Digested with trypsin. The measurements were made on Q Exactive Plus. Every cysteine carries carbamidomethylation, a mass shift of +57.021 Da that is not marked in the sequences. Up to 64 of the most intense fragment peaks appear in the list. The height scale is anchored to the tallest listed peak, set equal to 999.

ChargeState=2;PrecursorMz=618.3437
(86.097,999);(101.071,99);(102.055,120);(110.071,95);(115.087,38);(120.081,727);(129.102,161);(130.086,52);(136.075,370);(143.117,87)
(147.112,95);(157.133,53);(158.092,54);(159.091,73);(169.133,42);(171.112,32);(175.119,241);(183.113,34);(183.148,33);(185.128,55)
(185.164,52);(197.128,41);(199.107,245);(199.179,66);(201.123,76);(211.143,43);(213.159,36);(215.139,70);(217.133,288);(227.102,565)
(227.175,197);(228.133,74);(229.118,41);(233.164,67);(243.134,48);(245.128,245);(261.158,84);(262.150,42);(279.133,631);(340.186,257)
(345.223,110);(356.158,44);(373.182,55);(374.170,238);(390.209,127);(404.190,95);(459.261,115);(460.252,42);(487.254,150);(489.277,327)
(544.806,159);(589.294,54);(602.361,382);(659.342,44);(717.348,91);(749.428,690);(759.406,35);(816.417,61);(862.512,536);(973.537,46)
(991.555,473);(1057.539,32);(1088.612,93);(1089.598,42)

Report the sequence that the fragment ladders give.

Precursor at m/z 618.3437 and 2+, hence neutral mass 1234.673 Da.

Start at 19.018 (water plus a proton) and follow the y series from the C-terminus:
y1 175.119: +156.101 = R
y2 262.150: +87.031 = S
y3 390.209: +128.059 = Q
y4 489.277: +99.068 = V
y5 602.361: +113.084 = L/I
y6 749.428: +147.067 = F
y7 862.512: +113.084 = L/I
y8 991.555: +129.043 = E
y9 1088.612: +97.057 = P
From the last y ion to the whole peptide (MH+): 147.07 = F

b ions: N-terminus first, starting mass one proton (1.007):
b2 245.128: +244.121 = tentatively F + P, or L/I + M, order unknown
b3 374.170: +129.042 = E
b4 487.254: +113.084 = L/I

Matched to FPELFIVQSR, 1234.671 Da calc. The mass differences alone cannot distinguish L from I.

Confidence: firm, 99%
Assigned peaks: 86.097 Imm-L/I, 101.071 Imm-Q, 102.055 Imm-E, 120.081 Imm-F, 158.092 y1-NH3, 175.119 y1, 185.164 int. IV-CO, 199.107 int. PE-CO, 213.159 int. IV, 215.139 int. EL-CO, 217.133 a2, 227.102 int. PE, 228.133 int. VQ, 233.164 int. LF-CO, 243.134 int. EL, 245.128 b2, 261.158 int. LF, 262.150 y2, 340.186 int. PEL, 356.158 b3-H2O, 373.182 y3-NH3, 374.170 b3, 390.209 y3, 459.261 a4, 487.254 b4, 489.277 y4, 544.806 y9²⁺, 602.361 y5, 749.428 y6, 862.512 y7, 973.537 y8-H2O, 991.555 y8, 1088.612 y9